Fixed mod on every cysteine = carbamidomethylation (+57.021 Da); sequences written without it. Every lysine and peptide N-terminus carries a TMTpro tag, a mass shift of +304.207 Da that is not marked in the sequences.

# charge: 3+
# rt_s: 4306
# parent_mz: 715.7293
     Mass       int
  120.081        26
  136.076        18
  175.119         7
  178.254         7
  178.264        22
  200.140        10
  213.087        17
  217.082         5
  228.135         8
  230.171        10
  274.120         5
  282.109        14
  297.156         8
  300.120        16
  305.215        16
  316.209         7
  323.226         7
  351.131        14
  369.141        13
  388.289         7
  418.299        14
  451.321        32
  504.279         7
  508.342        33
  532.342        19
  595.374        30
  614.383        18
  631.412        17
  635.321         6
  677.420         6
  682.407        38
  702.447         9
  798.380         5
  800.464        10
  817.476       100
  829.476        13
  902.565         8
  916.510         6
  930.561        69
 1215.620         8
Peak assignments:
- 451.321: y(1) +K
- 508.342: y(2) +G
- 595.374: y(3) +S
- 682.407: y(4) +S
- 829.476: y(5) +F
- 916.510: y(6) +S
- 1215.620: y(9) +PDS
- 418.299: b(1) +I
- 532.342: b(2) +N
- 631.412: b(3) +V
- 702.447: b(4) +A
- 817.476: b(5) +D
- 930.561: b(6) +L
- 614.383: b(3)-17
- 902.565: a(6)
- 213.087: internal PD
- 282.109: internal PDS-18
- 300.120: internal PDS
- 120.081: imm F
- 305.215: tag ion
Hits:
- INVADLPDSSFSSGK, near certain
Modified residues: only the fixed ones; Elemental formula: C82[13C]14H155N19[15N]4O31; Theoretical neutral mass: 2144.1610 Da; Precursor error: +2.3 ppm; Explained intensity: 74%; Cleavages seen: 12 of 14; Measured neutral mass: 2144.166 Da

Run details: The material is from Mus musculus. Experimental condition: material: heart. Proteins were cut into peptides with trypsin. The instrument in this experiment was Orbitrap Fusion Lumos; ions were fragmented by HCD.